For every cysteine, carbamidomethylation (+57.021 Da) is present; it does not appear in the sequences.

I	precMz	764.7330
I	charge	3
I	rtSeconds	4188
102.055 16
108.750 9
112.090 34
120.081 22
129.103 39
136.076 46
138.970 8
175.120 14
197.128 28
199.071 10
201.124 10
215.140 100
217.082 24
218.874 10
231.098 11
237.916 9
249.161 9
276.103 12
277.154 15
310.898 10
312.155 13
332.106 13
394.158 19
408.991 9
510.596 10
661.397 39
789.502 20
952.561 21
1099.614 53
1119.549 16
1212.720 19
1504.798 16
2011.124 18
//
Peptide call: ELSEDITEYLFYKPILYR
Match probability: 0.85
Competing matches: anything else (0.15)
Calculated mass: 2291.1726 Da
Precursor error: +2.0 ppm
Source protein: HAMP domain-containing protein (TPE_0358, S6A7X7)
Precursor neutral mass: 2291.177 Da
Order not shown by the fragments: E1-T7, E8-Y9, P14-Y17
What each peak is: 175.120 = y1; 661.397 = y5; 789.502 = y6; 952.561 = y7; 1099.614 = y8; 1212.720 = y9; 1504.798 = y11; 312.155 = b3-H2O; 102.055 = a1; 215.140 = a2; 199.071 = SE-H2O internal; 201.124 = LS internal; 217.082 = SE internal; 231.098 = TE internal; 249.161 = YL-CO internal; 277.154 = YL internal; 332.106 = SED internal; 394.158 = TEY internal; 120.081 = immonium F; 136.076 = immonium Y

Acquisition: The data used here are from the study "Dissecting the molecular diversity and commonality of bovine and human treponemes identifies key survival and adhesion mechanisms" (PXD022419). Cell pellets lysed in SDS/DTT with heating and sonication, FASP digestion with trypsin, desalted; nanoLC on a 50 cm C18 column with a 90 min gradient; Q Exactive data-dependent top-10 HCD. Experimental condition: organism: Treponema pedis; material: cell pellet. The peptides result from digestion with trypsin. Analysis was carried out on Q Exactive.